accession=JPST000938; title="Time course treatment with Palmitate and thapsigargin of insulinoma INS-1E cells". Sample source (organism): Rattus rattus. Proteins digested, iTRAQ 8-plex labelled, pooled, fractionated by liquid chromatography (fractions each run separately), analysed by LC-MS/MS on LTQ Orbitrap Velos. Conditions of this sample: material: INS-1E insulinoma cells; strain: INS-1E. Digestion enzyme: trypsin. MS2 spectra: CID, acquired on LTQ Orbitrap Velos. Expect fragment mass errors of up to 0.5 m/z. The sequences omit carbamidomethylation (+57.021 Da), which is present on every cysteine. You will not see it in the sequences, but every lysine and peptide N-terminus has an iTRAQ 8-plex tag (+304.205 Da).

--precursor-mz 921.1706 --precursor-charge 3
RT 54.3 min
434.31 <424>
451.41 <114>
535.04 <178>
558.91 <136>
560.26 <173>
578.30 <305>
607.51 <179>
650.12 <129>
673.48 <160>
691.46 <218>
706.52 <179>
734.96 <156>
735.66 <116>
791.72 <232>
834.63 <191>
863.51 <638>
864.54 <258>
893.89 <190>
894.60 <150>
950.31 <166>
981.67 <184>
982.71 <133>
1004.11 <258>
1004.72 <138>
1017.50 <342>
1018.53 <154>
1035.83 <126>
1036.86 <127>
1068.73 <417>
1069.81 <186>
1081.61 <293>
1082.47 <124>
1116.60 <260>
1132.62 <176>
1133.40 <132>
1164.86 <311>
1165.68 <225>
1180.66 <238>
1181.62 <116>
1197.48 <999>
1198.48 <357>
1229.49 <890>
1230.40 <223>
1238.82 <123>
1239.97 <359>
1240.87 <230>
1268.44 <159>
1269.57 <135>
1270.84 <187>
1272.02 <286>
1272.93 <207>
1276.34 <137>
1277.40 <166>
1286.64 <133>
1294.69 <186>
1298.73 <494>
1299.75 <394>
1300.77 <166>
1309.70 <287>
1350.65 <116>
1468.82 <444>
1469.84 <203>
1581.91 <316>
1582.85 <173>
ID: EGSIGDM[Oxidation]AVLGITESFQVKR (prob. 99%)
Modifications: oxidation on M7 | Theoretical neutral mass: 2760.4941 Da | Explained intensity: 50% | Bond coverage: 15 of 19 | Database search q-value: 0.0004
Marked peaks: y2 607.51; y3 706.52; y4 834.63; y5 981.67; y6 1068.73; y6^2 535.04; y8 1298.73; y8^2 650.12; y10 1468.82; y10^2 734.96; y11 1581.91; y11^2 791.72; y14^2 950.31; y19^2 1164.86; b1 434.31; b3 578.30; b4 691.46; b6 863.51; b8 1081.61; b11 1350.65; b19^2 1294.69; b3-18 560.26; b4-18 673.48; b9 or y7-17 1180.66; b6+i 864.54; y5+i 982.71; y6+i 1069.81; b8+i 1082.47; y8+i 1299.75; y10+i 1469.84; y11+i 1582.85